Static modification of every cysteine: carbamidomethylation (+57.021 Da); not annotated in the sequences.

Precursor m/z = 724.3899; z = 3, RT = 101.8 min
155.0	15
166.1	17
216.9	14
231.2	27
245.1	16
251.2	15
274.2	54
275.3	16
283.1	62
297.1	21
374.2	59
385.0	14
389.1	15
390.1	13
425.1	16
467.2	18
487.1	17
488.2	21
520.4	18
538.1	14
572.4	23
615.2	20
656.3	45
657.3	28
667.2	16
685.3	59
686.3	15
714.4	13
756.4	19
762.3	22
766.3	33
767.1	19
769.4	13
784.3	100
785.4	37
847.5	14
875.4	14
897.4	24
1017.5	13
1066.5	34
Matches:
1. LHTDAFVPGQPFELQFLVL	90%
Molecular formula: C105H155N23O27 | Mass error: +0.7 ppm | Matched intensity: 44% | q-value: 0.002 | Cleavage: one end was not made by the enzyme
Annotated peaks: y2+ = 231.2; b2+ = 251.2; b4+ = 467.2; b6+ = 685.3; b7+ = 784.3; b10+ = 1066.5; b12++ = 656.3; y6-H2O+ = 714.4; b6-H2O+ = 667.2; b7-H2O+ = 766.3; a7+ = 756.4; b6+ isotope = 686.3; b7-H2O+ isotope = 767.1; b7+ isotope = 785.4

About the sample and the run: Enzyme used for proteolysis: trypsin. Precursor fragmentation: HCD. Fragment masses are of low resolution, good to about 0.5 m/z.